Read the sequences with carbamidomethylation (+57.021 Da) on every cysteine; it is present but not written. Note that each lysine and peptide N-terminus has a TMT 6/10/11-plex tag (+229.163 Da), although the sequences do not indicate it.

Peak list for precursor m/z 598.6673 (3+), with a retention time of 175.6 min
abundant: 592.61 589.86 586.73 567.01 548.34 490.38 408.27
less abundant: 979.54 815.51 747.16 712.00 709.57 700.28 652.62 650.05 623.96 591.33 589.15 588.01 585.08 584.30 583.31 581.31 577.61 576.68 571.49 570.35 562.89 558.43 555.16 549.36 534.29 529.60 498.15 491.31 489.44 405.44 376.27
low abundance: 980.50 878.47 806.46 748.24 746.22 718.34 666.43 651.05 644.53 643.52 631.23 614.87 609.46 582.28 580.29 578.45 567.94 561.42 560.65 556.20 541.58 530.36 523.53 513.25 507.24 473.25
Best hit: MSILGM(+15.99)TPGLGDK, probability 55%; alternatively M(+15.99)SILGMTPGLGDK, probability 45%
The site of the modification is ambiguous.
From protein: Glutamate dehydrogenase 1, mitochondrial (Glud1, P10860)
Protein positions: 290-302
Precursor neutral mass: 1792.980 Da
Explained peaks (top candidate):
408.27,y6++
548.34,y3
592.61,p-H2O+++
490.38,b7++
623.96,b10++
979.54,b7
376.27,y1
815.51,y6
652.62,b11++
549.36,y3 M+1
878.47,b6
980.50,b7 M+1
561.42,b3
718.34,y5

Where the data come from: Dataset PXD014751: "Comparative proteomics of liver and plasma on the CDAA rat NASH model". Sample: Rattus norvegicus. Sample conditions: strain: Han Wistar (RjHan:WI); time: 12 weeks on diet; diet: CDAA and CSAA animals mixed in one TMT plex. Digestion enzyme: trypsin. The instrument was Orbitrap Fusion Lumos, and the fragmentation method was CID. Fragment masses are of low resolution, good to about 0.5 m/z.